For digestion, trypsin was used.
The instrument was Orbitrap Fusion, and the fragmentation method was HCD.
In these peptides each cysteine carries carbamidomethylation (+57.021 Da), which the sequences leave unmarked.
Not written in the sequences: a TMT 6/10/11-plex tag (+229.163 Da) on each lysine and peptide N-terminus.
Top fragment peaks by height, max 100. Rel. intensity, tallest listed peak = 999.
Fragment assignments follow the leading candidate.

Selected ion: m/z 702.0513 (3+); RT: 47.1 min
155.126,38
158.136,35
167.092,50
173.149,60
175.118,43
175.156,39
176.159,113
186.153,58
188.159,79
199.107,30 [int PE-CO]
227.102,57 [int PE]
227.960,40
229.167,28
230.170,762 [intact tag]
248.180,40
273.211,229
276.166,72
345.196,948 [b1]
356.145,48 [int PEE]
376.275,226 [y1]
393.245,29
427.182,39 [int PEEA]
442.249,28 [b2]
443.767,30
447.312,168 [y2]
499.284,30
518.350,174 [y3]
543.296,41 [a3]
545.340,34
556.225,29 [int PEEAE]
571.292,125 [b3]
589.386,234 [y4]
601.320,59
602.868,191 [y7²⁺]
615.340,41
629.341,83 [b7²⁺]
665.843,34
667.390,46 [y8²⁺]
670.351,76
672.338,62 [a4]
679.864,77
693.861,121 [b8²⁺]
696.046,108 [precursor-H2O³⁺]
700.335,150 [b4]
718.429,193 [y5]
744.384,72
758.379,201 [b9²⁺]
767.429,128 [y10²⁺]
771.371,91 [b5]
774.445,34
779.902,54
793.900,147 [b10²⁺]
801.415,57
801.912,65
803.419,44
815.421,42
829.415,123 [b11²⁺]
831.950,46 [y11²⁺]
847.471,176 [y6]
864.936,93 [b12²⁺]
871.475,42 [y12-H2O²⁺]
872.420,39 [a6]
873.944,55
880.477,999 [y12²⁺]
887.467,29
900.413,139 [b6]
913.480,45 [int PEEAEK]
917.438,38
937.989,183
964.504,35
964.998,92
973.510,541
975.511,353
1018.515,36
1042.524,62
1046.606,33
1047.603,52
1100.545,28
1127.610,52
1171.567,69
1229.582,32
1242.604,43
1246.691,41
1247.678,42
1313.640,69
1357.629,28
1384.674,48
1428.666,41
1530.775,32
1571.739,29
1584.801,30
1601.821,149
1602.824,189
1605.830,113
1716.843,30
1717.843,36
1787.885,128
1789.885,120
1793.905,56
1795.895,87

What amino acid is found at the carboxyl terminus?
Lysine [K].

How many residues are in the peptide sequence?
13 amino acid residues.

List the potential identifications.
DPEEAEKEEAAAK
Certainty: secure

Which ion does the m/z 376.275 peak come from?
m/z 376.275 corresponds to y1, i.e. the last residue (K), charge 1+.

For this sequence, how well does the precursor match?
That is an error of +0.8 ppm, since the calculated m/z is 702.0507.

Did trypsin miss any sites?
1 left uncut: after K7.